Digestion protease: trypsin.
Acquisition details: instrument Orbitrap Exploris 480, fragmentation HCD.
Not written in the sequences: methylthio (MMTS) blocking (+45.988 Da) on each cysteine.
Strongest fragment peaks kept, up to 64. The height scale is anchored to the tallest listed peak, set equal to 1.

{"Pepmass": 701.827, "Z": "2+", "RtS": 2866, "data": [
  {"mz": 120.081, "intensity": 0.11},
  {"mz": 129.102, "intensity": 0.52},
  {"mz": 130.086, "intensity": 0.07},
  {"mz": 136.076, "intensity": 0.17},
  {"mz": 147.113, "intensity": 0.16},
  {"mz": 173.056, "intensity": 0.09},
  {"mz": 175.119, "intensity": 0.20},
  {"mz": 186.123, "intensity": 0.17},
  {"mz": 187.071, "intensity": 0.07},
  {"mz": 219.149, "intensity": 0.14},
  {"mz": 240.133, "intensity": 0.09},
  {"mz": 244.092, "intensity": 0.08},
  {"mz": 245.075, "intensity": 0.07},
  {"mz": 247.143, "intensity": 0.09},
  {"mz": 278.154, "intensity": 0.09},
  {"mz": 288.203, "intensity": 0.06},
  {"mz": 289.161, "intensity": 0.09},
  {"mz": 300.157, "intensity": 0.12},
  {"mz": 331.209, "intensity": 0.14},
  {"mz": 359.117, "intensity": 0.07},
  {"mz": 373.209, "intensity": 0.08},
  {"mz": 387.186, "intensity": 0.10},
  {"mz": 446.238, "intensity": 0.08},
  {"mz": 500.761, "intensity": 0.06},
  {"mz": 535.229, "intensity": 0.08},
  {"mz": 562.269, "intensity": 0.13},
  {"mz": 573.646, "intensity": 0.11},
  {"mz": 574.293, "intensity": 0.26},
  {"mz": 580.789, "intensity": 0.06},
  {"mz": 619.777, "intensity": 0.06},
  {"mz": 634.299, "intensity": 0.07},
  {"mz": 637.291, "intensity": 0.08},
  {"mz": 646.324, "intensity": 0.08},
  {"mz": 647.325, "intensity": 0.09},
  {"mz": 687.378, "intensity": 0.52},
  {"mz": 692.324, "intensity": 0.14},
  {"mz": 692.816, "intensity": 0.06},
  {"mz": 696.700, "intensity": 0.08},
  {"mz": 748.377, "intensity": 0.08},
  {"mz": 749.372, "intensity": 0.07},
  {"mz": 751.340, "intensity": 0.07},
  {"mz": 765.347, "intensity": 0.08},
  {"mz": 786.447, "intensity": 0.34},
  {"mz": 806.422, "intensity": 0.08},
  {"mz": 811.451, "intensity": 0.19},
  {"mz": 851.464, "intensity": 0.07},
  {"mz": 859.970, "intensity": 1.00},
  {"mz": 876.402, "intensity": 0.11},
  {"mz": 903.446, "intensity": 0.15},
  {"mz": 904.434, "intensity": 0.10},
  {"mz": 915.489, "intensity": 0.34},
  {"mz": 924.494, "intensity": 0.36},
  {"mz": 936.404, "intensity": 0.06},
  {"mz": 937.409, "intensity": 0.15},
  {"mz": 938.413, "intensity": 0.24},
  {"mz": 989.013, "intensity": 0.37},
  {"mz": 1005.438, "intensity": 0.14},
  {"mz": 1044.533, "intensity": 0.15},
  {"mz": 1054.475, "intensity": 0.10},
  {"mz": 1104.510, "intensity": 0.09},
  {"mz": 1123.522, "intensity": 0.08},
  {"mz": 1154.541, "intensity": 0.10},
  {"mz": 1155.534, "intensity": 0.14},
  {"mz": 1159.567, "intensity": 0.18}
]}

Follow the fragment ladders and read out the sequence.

The precursor is at m/z 701.827, its charge is 2+, and its neutral mass is 1401.639 Da.

y series | from C-terminus | start H2O + H+ (19.018):
y1 175.119: +156.101 = R
y 331.209: +156.090 = possibly R, or G + V
y 446.238: +115.029 = D
y 574.293: +128.055 = Q
y 687.378: +113.085 = L/I
y 786.447: +99.069 = V
y 915.489: +129.042 = E
y 1044.533: +129.044 = E
y 1159.567: +115.034 = D
Step from the last y ion to MH+: 243.08 = possibly D + Q, or E + N

Starting from a proton (1.007), the b series reads from the N-terminus:
b2 173.056: +172.049 = possibly D + G
b3 244.092: +71.036 = A
b4 359.117: +115.025 = D

Reading, N- to C-terminus: <gap 172.049>ADEEVLQD<gap 156.090>R (unresolved stretches are given as masses). L = Leu or Ile.

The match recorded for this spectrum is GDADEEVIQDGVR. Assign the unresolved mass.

GD weighs 172.048, for the gap of 172.049.
GV weighs 156.090, for the gap of 156.090.
Peptide mass: 1401.637 Da (calculated).

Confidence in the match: 99%
Ion assignments: 175.12 is y1, 331.21 is y3, 446.24 is y4, 574.29 is y5, 687.38 is y6, 786.45 is y7, 915.49 is y8, 1044.53 is y9, 1159.57 is y10, 173.06 is b2, 244.09 is b3, 359.12 is b4, 692.82 is prec-H2O 2+
Probable co-eluting peptide: ADIVENQVMDNR, 2+, precursor 702.33. Ions: 187.07 is b2, 289.16 is y2, 300.16 is b3, 535.23 is y4, 634.30 is y5, 876.40 is y7, 1005.44 is y8, 1104.51 is y9